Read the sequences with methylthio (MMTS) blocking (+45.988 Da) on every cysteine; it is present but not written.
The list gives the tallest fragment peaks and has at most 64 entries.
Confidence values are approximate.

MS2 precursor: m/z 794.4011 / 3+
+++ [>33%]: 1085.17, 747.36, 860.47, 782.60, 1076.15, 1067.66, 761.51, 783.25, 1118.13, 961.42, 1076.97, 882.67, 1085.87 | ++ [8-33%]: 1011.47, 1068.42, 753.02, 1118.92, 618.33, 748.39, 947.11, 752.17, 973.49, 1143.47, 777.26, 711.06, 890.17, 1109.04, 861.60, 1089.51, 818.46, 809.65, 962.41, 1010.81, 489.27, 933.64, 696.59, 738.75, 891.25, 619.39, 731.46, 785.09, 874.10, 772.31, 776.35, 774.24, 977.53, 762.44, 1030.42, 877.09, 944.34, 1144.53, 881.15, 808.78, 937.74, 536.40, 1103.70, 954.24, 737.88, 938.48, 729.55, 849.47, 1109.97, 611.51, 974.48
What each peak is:
489.27 → y4
618.33 → y5
747.36 → y6
860.47 → y7
961.42 → y8
1089.51 → y9
890.17 → y15++
933.64 → y16++
1085.17 → y19++
731.46 → b7
973.49 → b9
1030.42 → b10
711.06 → b13++
761.51 → b14++
882.67 → b16++
947.11 → b17++
1011.47 → b18++
1067.66 → b19++
1118.13 → b20++
619.39 → y5 M+1
748.39 → y6 M+1
861.60 → y7 M+1
962.41 → y8 M+1
974.48 → b9 M+1
Peptide: LVDTSSKLEGLCQTLEEQLTK (firm)
Modifications: only the fixed ones | Cleavages seen: 15 of 20 | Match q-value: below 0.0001 | Source protein: Prefoldin subunit 2 (BEMITA_LOCUS7248, A0A9P0A7Q5) | Position in protein: 83-103 | Observed mass: 2380.181 Da | Order not fixed by the main ion series: L1-V2, D3-S5, L8-E9, L11-C12

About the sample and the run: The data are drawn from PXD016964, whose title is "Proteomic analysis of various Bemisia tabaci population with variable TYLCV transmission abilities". Species sampled: Bemisia tabaci. Sample conditions: material: whole adult insects; medium: cotton seedlings. Cleaved with trypsin. The measurements were made on LTQ Orbitrap Velos. Fragment masses are of low resolution, good to about 0.5 m/z.